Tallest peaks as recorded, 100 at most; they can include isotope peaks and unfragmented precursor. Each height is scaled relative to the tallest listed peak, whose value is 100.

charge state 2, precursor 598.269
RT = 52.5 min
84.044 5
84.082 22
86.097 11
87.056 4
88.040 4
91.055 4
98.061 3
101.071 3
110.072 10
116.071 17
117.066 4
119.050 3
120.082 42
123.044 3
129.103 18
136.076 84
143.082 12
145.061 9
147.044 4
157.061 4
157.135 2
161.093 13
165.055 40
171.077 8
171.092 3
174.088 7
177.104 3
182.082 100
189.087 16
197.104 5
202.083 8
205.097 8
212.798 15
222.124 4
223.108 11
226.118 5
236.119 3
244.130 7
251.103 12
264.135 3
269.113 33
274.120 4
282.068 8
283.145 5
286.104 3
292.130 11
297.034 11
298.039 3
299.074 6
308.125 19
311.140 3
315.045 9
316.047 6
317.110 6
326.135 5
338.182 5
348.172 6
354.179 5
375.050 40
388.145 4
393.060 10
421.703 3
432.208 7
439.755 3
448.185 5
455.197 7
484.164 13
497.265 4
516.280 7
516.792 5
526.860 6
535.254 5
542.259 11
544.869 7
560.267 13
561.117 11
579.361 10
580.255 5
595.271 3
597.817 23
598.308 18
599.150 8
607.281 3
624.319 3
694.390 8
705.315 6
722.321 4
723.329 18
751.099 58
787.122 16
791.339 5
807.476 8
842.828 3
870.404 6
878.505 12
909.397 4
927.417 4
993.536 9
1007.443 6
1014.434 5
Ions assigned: 84.044 imm Q-NH3, 84.082 imm K-NH3, 88.040 imm D, 101.071 imm Q, 117.066 int. GS-CO, 120.082 imm F, 136.076 imm Y, 145.061 int. GS, 161.093 a2, 171.077 b2-H2O, 177.104 int. FG-CO, 182.082 y1, 189.087 b2, 205.097 int. FG, 244.130 int. DK, 251.103 y2-H2O, 264.135 int. QY-CO, 269.113 y2, 283.145 int. YF-CO, 286.104 b3-H2O, 292.130 int. QY, 308.125 y3-H2O, 311.140 int. YF, 326.135 y3, 432.208 b4, 455.197 y4-H2O, 535.254 int. DKQY, 542.259 b5-H2O, 560.267 b5, 705.315 b6-H2O, 723.329 b6, 870.404 b7, 909.397 b8-H2O, 927.417 b8, 1007.443 y8
Assignment: STDKQYFGSY
Reliability: 0.99
PTMs: none; Theoretical neutral mass: 1194.5193 Da; Matched intensity: 47%; Bond coverage: 7 of 9; Organism: Homo sapiens; Precursor neutral mass: 1194.523 Da; Residues the ladder does not order: S1-T2, D3-K4

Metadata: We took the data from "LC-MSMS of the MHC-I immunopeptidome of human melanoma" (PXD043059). Sample origin: Homo sapiens. Experimental condition: extract: MHC class I immunoprecipitated peptides. Enzyme: none (no digestion step). Acquired on orbitrap.